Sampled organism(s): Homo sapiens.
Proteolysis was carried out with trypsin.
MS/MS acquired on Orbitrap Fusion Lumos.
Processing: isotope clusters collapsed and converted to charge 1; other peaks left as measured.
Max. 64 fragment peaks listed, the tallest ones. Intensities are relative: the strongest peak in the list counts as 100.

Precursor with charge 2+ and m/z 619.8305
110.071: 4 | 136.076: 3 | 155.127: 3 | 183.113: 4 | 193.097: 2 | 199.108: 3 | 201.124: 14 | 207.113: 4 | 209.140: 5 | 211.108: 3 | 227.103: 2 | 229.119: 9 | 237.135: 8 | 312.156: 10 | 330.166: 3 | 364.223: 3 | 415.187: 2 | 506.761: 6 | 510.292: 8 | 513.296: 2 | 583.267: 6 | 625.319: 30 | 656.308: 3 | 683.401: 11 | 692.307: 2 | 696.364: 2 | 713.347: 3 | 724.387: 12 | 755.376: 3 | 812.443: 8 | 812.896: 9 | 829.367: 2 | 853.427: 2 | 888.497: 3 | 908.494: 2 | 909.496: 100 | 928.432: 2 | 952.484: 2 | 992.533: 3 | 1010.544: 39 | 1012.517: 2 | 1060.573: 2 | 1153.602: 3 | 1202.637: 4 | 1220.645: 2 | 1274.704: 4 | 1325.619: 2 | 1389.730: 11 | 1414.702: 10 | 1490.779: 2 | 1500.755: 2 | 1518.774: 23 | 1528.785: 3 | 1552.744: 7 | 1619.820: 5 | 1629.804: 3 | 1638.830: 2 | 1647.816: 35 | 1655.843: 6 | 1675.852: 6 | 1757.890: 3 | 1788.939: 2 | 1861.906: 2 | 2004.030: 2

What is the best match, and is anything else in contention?
EVTPEGLQMVK(+8.01) (0.99)

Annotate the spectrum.
y1 = 155.127 | TP internal = 199.108 | a2 = 201.124 | b2-H2O = 211.108 | PE internal = 227.103 | b2 = 229.119 | b3-H2O = 312.156 | b3 = 330.166 | y4 = 513.296 | PEGLQM internal = 656.308 | y6 = 683.401 | y7 = 812.443 | y8 = 909.496 | y9-H2O = 992.533 | y9 = 1010.544

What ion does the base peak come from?
You are looking at y8 at m/z 909.496, which corresponds to the last 8 residues (PEGLQMVK), charge 1+.

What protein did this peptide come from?
Bifunctional phosphoribosylaminoimidazole carboxylase/phosphoribosylaminoimidazole succinocarboxamide synthetase (PAICS, P22234), residues 236 to 246.

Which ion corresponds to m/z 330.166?
Identity of m/z 330.166: b3 - the first 3 residues (EVT), charge 1+.

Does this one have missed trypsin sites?
None were missed.